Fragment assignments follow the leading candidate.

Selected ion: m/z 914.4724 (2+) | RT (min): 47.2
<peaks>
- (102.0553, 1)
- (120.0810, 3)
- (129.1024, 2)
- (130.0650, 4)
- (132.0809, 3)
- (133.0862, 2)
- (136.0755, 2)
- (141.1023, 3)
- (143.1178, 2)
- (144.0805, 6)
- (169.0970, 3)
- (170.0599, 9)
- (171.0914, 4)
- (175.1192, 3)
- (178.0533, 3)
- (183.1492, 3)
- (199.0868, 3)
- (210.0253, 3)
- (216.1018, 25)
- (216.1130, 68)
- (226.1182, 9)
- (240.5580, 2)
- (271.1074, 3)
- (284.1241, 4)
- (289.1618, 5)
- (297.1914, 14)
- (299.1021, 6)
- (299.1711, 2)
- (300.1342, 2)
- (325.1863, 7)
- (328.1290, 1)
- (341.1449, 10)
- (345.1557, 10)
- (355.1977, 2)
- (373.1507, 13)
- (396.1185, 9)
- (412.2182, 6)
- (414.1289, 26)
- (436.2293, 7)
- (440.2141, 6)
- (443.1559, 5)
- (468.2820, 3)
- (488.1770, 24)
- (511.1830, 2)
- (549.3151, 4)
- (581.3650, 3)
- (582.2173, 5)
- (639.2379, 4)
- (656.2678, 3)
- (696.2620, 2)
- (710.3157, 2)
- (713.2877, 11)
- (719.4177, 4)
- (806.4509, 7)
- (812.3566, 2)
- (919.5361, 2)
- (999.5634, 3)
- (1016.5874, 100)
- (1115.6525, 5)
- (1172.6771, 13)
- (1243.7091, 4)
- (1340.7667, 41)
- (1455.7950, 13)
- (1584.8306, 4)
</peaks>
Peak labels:
175.1192	y1
289.1618	y3
436.2293	y4
549.3151	y5
719.4177	y7
806.4509	y8
919.5361	y9
1016.5874	y10
1115.6525	y11
1172.6771	y12
1243.7091	y13
1340.7667	y14
1455.7950	y15
1584.8306	y16
373.1507	b2
488.1770	b3
656.2678	b5
713.2877	b6
812.3566	b7
999.5634	y10-17
216.1130	a1
345.1557	a2
141.1023	internal PA-28
169.0970	internal PA
226.1182	internal PAG
284.1241	internal DPA
325.1863	internal PAGV
341.1449	internal DPAG
355.1977	internal PISG
468.2820	internal PISGI
581.3650	internal PISGII
102.0553	imm(E)
120.0810	imm(F)
Candidates: {"[Carbamidomethyl]-WEDPAGVPISGIIFGGR": "80%", "WE[Carbamidomethyl]DPAGVPISGIIFGGR": "5%"}

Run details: Sample: Macrostomum lignano. The sample: strain: DV1; material: adhesive footprints. Peptides were produced with trypsin as the protease. Instrument: Q Exactive (fragmentation by HCD).